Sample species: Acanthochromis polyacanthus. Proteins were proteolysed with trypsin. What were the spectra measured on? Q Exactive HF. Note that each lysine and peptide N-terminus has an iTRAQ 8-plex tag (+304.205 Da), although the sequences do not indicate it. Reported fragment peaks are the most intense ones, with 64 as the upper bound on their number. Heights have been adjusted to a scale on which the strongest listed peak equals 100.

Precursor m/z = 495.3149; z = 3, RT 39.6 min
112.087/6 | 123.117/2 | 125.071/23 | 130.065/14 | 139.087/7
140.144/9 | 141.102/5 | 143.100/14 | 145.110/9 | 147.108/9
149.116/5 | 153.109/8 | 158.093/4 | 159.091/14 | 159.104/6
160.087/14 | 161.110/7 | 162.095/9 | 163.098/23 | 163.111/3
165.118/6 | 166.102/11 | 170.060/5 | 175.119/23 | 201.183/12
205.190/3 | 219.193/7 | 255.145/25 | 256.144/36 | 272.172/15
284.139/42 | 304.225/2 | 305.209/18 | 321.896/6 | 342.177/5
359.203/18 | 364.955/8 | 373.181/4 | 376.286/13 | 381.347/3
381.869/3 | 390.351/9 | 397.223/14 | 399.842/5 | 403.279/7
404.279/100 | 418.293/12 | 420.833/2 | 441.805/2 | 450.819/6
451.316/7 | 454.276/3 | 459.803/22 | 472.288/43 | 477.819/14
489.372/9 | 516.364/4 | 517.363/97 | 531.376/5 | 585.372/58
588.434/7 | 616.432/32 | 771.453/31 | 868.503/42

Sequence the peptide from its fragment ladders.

The precursor is at m/z 495.3149, its charge is 3+, and its neutral mass is 1482.923 Da.

From the C-terminus, the y series, with water plus one proton (19.018) as its origin:
y1 175.119: +156.101 = R
y2 272.172: +97.053 = P
y3 359.203: +87.031 = S
y4 472.288: +113.085 = L/I
y5 585.372: +113.084 = L/I
y6 771.453: +186.081 = W
y7 868.503: +97.050 = P
Gap from the last y ion to MH+: 615.43 = residues left unassigned

b ladder (N-terminus first), start = proton (1.007):
b1 404.279: +403.272 = V with the terminal +304.21
b2 517.363: +113.084 = L/I
b3 616.432: +99.069 = V

VLVPWLLSPR matches; calculated mass 1482.923 Da. Note that the steps do not separate L from I.

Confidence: secure
Explained peaks:
175.119 → y1
272.172 → y2
359.203 → y3
472.288 → y4
585.372 → y5
771.453 → y6
868.503 → y7
404.279 → b1
517.363 → b2
616.432 → b3
158.093 → y1-NH3
255.145 → y2-NH3
342.177 → y3-NH3
454.276 → y4-H2O
376.286 → a1
489.372 → a2
588.434 → a3
256.144 → internal-PW-CO
284.139 → internal-PW
397.223 → internal-PWL
112.087 → immonium R-NH3
159.091 → immonium W